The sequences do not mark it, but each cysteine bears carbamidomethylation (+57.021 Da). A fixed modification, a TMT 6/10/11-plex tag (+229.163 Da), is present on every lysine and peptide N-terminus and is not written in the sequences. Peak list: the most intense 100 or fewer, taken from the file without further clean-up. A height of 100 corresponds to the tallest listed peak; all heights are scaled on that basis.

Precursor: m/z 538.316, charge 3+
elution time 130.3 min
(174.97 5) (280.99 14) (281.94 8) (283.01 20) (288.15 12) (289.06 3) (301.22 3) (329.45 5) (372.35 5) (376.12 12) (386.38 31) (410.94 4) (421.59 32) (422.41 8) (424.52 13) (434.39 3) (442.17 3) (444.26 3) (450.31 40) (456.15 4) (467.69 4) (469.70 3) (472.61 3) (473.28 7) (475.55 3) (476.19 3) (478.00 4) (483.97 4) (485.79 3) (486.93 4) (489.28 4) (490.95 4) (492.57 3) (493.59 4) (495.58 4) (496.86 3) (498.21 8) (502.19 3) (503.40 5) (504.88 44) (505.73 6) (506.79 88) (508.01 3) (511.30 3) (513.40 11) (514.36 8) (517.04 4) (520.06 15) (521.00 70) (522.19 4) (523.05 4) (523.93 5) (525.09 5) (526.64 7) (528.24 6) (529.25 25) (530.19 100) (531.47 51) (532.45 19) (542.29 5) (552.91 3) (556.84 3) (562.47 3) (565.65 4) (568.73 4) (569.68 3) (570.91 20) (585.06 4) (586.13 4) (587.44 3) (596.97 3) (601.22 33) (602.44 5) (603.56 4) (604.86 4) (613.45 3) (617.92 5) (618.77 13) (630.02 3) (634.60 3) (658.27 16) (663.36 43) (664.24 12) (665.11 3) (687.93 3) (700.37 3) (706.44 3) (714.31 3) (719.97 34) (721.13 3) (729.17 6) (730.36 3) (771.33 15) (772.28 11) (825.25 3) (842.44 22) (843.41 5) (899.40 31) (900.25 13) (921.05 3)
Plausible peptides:
1) SLNNIAGLAGNALR (prob. 99%)
Modified residues: only the fixed ones | Molecular formula: C66[13C]4H122N21[15N]O21 | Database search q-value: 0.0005 | Measured neutral mass: 1611.926 Da
Ion assignments:
- 174.97: y1
- 288.15: y2
- 386.38: y8++
- 421.59: y9++
- 450.31: b7++
- 473.28: y4
- 498.21: b8-H2O++ or b8-NH3++
- 506.79: b8++
- 530.19: y5
- 570.91: b10++
- 601.22: y6
- 618.77: b11-H2O++
- 658.27: b4
- 663.36: b12++
- 714.31: y7
- 719.97: b13++
- 771.33: y8 or b5
- 842.44: b6 or y9
- 899.40: b7
- 900.25: b7 13C

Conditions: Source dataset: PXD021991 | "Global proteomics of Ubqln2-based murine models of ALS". Species in the dataset: Homo sapiens and Mus musculus. Peptides were produced with trypsin as the protease. MS/MS fragmentation: CID. Fragments were measured at unit resolution, so match them within 0.5 m/z.